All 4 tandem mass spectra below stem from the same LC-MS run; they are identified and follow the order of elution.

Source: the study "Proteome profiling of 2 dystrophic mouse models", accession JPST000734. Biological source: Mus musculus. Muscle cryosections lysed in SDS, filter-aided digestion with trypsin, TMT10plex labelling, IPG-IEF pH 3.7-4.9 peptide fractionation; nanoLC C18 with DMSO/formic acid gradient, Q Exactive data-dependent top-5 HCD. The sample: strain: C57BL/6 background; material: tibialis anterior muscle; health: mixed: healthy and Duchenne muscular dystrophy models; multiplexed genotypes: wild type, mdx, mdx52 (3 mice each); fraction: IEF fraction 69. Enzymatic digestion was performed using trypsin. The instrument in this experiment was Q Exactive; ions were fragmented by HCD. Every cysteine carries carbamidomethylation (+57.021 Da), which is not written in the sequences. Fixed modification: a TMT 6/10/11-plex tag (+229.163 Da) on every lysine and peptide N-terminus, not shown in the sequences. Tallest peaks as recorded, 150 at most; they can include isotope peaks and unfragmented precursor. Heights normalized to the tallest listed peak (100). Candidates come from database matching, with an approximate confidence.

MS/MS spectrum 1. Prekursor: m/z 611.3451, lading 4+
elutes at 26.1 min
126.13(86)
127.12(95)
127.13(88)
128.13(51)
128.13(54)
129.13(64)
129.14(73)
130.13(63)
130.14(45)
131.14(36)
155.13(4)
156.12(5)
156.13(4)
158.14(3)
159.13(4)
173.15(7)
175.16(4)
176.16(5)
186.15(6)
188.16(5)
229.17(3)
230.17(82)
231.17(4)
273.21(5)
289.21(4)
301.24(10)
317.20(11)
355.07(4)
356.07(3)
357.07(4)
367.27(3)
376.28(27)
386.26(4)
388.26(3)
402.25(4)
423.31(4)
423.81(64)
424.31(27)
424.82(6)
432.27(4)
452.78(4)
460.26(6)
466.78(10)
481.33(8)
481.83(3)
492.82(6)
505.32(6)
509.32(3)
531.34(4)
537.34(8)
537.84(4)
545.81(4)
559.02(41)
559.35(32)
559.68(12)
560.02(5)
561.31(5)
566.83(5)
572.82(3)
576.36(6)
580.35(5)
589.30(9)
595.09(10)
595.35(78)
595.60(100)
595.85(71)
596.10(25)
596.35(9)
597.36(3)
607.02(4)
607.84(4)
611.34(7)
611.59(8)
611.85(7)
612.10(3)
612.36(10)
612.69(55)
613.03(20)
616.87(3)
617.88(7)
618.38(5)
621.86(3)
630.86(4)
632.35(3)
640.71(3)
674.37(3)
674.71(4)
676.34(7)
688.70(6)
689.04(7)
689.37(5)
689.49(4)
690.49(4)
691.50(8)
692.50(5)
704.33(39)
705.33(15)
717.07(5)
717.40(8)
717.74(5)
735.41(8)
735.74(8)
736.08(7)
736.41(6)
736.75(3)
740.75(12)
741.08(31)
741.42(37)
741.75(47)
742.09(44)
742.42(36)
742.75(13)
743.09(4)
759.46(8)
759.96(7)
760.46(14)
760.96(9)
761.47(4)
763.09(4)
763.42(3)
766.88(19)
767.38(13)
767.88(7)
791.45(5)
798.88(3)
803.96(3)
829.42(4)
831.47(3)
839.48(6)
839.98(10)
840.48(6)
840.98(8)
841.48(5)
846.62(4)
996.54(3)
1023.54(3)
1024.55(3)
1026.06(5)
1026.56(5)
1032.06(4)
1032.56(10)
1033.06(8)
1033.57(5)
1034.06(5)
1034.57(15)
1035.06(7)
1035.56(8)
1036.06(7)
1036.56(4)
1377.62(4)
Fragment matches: 126.13 = reporter ion, 127.12 = reporter ion, 127.13 = reporter ion, 128.13 = reporter ion, 128.13 = reporter ion, 129.13 = reporter ion, 129.14 = reporter ion, 130.13 = reporter ion, 130.14 = reporter ion, 131.14 = reporter ion, 230.17 = tag ion, 231.17 = tag ion 13C, 289.21 = a1, 317.20 = b1, 367.27 = y2++, 376.28 = y1, 423.81 = y3++, 424.31 = y3++ 13C, 424.82 = y3++ 13C2, 432.27 = a2, 460.26 = b2, 481.33 = y4++, 481.83 = y4++ 13C, 531.34 = y8+++, 561.31 = a3, 580.35 = y9+++, 589.30 = b3, 595.35 = prec-CH4SO++++, 595.60 = prec-CH4SO++++ 13C, 595.85 = prec-CH4SO++++ 13C2, 596.10 = prec-CH4SO++++ 13C3, 611.34 = prec++++, 611.59 = prec++++ 13C, 611.85 = prec++++ 13C2, 612.10 = prec++++ 13C3, 617.88 = y7++, 618.38 = y7++ 13C, 676.34 = a4, 704.33 = b4, 705.33 = b4 13C, 798.88 = b10++, 846.62 = y3
Putative peptide: SE(me)EDM(ox)KGSEDLKK
Reliability: 85%
Error: +0.7 ppm; Matched intensity: 58%; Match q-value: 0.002; Protein: Myoglobin (Mb, P04247); Protein's organism: Mus musculus; Residues the ladder does not order: G7-E9

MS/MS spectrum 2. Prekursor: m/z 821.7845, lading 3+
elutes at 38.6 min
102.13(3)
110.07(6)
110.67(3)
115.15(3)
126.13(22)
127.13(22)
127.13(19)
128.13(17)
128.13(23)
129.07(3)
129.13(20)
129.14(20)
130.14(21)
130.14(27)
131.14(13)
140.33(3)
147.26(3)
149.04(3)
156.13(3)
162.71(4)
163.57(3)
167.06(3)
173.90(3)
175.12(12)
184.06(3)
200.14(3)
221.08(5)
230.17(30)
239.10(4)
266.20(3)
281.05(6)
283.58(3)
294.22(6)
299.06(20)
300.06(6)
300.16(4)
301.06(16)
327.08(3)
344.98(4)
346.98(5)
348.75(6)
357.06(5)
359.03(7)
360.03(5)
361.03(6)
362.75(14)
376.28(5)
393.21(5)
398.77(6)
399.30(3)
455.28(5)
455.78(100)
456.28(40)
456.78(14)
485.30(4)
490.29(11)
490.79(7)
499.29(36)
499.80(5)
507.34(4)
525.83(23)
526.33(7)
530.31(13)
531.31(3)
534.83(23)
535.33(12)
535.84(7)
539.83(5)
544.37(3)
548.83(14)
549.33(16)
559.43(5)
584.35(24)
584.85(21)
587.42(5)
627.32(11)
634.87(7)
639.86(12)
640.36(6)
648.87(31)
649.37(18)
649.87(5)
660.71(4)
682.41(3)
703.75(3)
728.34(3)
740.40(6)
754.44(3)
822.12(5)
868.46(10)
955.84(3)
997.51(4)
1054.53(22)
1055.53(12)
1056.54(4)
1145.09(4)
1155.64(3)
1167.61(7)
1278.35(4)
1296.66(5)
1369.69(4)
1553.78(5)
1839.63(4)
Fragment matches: 110.07 = immonium H, 126.13 = reporter ion, 127.13 = reporter ion, 127.13 = reporter ion, 128.13 = reporter ion, 128.13 = reporter ion, 129.13 = reporter ion, 129.14 = reporter ion, 130.14 = reporter ion, 130.14 = reporter ion, 131.14 = reporter ion, 175.12 = y1, 230.17 = tag ion, 294.22 = b1++, 300.16 = int VAE, 362.75 = b2++, 455.78 = b4++, 456.28 = b4++ 13C, 456.78 = b4++ 13C2, 490.29 = b5-H2O++, 490.79 = b5-H2O++ 13C, 499.29 = b5++, 499.80 = b5++ 13C, 530.31 = y4, 531.31 = y4 13C, 539.83 = b6-H2O++, 548.83 = b6++, 549.33 = b6++ 13C, 559.43 = a1, 584.35 = b7++, 584.85 = b7++ 13C, 587.42 = b1, 627.32 = y5, 639.86 = b8-H2O++, 640.36 = b8-H2O++ 13C, 648.87 = b8++, 649.37 = b8++ 13C, 649.87 = b8++ 13C2, 740.40 = y6, 868.46 = y7, 997.51 = y8, 1054.53 = y9, 1055.53 = y9 13C, 1056.54 = y9 13C2, 1167.61 = y10, 1296.66 = y11, 1553.78 = y14
Putative peptide: KHADSVAELGEQID(-h2o)NLQR
Reliability: 90%
Error: +1.4 ppm; Matched intensity: 71%; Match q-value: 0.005; Residues the ladder does not order: A3-D4, N15-Q17

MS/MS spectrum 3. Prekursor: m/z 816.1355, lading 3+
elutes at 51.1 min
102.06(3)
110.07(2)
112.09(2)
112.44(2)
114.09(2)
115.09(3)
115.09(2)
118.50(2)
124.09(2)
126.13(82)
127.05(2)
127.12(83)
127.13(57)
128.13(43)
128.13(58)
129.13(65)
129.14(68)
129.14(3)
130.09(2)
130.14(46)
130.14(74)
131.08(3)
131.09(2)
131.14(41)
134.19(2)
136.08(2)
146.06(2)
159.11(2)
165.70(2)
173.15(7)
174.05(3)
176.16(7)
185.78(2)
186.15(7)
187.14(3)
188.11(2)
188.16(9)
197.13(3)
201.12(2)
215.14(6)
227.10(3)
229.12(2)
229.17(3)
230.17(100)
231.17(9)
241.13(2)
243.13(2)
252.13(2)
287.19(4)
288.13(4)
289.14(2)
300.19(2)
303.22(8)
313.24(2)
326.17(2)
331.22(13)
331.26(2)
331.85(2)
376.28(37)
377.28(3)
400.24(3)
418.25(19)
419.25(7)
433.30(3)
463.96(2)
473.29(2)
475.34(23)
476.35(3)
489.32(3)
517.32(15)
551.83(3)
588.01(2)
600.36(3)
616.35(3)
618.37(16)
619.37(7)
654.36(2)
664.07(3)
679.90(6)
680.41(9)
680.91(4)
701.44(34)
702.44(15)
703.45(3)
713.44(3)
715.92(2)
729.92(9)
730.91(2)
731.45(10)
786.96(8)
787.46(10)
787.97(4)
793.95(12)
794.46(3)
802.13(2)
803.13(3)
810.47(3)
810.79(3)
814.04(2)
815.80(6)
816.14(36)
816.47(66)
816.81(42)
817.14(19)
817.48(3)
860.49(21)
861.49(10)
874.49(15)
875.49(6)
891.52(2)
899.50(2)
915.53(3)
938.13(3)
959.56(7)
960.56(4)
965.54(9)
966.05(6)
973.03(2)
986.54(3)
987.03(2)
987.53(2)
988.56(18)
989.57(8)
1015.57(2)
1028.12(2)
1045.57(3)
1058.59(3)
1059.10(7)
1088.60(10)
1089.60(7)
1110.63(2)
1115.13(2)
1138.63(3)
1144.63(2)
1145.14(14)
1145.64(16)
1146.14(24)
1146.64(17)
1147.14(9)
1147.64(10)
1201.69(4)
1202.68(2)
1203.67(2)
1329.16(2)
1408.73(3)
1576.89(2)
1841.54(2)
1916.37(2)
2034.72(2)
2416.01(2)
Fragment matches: 102.06 = immonium E, 112.09 = immonium R-NH3, 126.13 = reporter ion, 127.12 = reporter ion, 127.13 = reporter ion, 128.13 = reporter ion, 128.13 = reporter ion, 129.13 = reporter ion, 129.14 = reporter ion, 129.14 = reporter ion, 130.14 = reporter ion, 130.14 = reporter ion, 131.14 = reporter ion, 187.14 = int TL-CO, 197.13 = int TL-H2O, 201.12 = int VT, 215.14 = int TL, 227.10 = int PE, 229.12 = int EV, 230.17 = tag ion, 231.17 = tag ion 13C, 243.13 = int LE, 288.13 = int PW(kyn), 303.22 = a1, 326.17 = int PEV, 331.22 = b1, 376.28 = y1, 377.28 = y1 13C, 400.24 = b2-H2O, 418.25 = b2, 419.25 = b2 13C, 475.34 = y2, 476.35 = y2 13C, 489.32 = a3, 517.32 = b3, 600.36 = b4-H2O, 618.37 = b4, 619.37 = b4 13C, 679.90 = y9++, 680.41 = y9++ 13C, 680.91 = y9++ 13C2, 701.44 = y4, 702.44 = y4 13C, 703.45 = a5, 713.44 = b5-H2O, 729.92 = b11++, 731.45 = b5, 793.95 = y11++, 794.46 = y11++ 13C, 810.47 = prec-NH3+++, 810.79 = prec-NH3+++ 13C, 816.14 = prec+++, 816.47 = prec+++ 13C, 816.81 = prec+++ 13C2, 817.14 = prec+++ 13C3, 860.49 = b6, 861.49 = b6 13C, 874.49 = y5-NH3, 875.49 = y5-NH3 13C, 891.52 = y5, 959.56 = b7, 960.56 = b7 13C, 965.54 = y14++, 966.05 = y14++ 13C, 986.54 = b15++, 987.03 = b15++ 13C, 987.53 = b15++ 13C2, 988.56 = y6, 989.57 = y6 13C, 1058.59 = y16++, 1059.10 = y16++ 13C, 1088.60 = b8, 1089.60 = b8 13C, 1201.69 = b9
Putative peptide: TSVTLEVELTRPW(kyn)PEVK
Reliability: 90%
Error: -1.6 ppm; Matched intensity: 82%; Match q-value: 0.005; Protein: Obscurin (Obscn, A2AAJ9); Protein's organism: Mus musculus; Residues the ladder does not order: T10-R11, P14-E15

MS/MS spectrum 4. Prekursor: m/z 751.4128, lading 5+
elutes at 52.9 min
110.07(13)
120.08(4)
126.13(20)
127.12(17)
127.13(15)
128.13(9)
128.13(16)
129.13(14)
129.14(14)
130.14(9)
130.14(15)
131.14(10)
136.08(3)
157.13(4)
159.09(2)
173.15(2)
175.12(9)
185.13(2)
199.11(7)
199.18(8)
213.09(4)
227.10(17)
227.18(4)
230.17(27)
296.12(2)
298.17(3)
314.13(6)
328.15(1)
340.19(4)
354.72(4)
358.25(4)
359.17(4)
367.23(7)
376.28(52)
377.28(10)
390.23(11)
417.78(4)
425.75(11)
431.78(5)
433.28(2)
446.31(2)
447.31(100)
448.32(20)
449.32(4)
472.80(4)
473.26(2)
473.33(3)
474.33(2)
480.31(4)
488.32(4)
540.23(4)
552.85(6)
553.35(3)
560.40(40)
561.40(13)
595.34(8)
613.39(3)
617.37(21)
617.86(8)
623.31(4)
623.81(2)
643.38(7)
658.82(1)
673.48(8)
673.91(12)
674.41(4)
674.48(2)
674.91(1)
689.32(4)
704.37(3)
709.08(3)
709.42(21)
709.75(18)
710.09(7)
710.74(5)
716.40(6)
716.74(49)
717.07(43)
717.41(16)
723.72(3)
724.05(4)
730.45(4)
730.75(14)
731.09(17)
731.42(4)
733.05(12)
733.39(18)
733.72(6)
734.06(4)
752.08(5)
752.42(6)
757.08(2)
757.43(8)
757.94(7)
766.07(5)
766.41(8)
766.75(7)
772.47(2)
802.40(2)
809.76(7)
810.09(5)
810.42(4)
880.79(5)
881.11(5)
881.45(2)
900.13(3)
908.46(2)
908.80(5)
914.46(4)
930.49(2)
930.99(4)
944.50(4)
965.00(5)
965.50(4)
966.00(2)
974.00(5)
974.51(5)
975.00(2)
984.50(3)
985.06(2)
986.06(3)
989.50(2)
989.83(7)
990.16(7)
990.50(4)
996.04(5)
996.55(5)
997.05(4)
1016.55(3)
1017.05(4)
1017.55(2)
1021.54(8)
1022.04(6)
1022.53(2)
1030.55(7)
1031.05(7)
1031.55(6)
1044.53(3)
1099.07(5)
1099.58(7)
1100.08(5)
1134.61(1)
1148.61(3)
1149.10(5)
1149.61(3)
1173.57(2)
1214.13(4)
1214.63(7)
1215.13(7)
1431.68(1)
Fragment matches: 110.07 = immonium H, 126.13 = reporter ion, 127.12 = reporter ion, 127.13 = reporter ion, 128.13 = reporter ion, 128.13 = reporter ion, 129.13 = reporter ion, 129.14 = reporter ion, 130.14 = reporter ion, 130.14 = reporter ion, 131.14 = reporter ion, 136.08 = immonium Y, 157.13 = int LA-CO, 159.09 = immonium W, 185.13 = int LA, 199.11 = int TP, 199.18 = int IL-CO, 213.09 = int PD, 227.10 = int PE, 227.18 = int IL, 230.17 = tag ion, 296.12 = int PDT-H2O, 314.13 = int PDT, 328.15 = int TPE, 340.19 = int PEI, 367.23 = b1, 376.28 = y1, 377.28 = y1 13C, 447.31 = y2, 448.32 = y2 13C, 449.32 = y2 13C2, 480.31 = b2, 540.23 = int PDTPE, 560.40 = y3, 561.40 = y3 13C, 623.31 = b8++, 623.81 = b8++ 13C, 643.38 = b3, 658.82 = b9++, 673.48 = y4, 674.48 = y4 13C, 733.05 = b15+++, 733.39 = b15+++ 13C, 733.72 = b15+++ 13C2, 734.06 = b15+++ 13C3, 766.07 = b16+++, 766.41 = b16+++ 13C, 766.75 = b16+++ 13C2, 809.76 = b17+++, 810.09 = b17+++ 13C, 810.42 = b17+++ 13C2, 930.49 = b12++, 930.99 = b12++ 13C, 944.50 = b6, 965.00 = b13-H2O++, 965.50 = b13-H2O++ 13C, 966.00 = b13-H2O++ 13C2, 974.00 = b13++, 974.51 = b13++ 13C, 975.00 = b13++ 13C2, 989.50 = b22+++, 989.83 = b22+++ 13C, 990.16 = b22+++ 13C2, 990.50 = b22+++ 13C3, 1021.54 = b14-H2O++, 1022.04 = b14-H2O++ 13C, 1030.55 = b14++, 1031.05 = b14++ 13C, 1031.55 = b14++ 13C2, 1099.07 = b15++, 1099.58 = b15++ 13C, 1100.08 = b15++ 13C2, 1148.61 = b16++, 1149.10 = b16++ 13C, 1149.61 = b16++ 13C2, 1214.13 = b17++, 1214.63 = b17++ 13C, 1215.13 = b17++ 13C2, 1431.68 = b10
Putative peptide: HLYTEAWDADKASIHVMPDTPEILLAK via the M+1 peak
Reliability: 99%
Matched intensity: 61%; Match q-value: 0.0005; Protein: Nebulin (Neb, A0A571BF58); Protein's organism: Mus musculus; Residues the ladder does not order: T4-A6, W7-D8, K11-A12, P18-E22